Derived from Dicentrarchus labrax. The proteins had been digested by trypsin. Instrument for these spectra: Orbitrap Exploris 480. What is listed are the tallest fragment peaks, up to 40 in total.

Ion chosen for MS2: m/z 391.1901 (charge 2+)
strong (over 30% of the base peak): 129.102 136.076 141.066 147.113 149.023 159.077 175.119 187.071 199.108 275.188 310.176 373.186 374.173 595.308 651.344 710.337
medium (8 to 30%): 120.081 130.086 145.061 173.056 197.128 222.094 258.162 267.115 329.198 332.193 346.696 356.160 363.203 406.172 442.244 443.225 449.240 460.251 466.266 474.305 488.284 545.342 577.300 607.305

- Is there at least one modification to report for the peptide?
  None.

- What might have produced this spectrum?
  #1 ADEGVYK (99%)

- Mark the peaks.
  - 129.10: y1-H2O
- 130.09: y1-NH3
- 136.08: imm(Y)
- 147.11: y1
- 159.08: a2
- 187.07: b2
- 310.18: y2
- 449.24: y4-NH3
- 466.27: y4
- 577.30: y5-H2O
- 595.31: y5
- 710.34: y6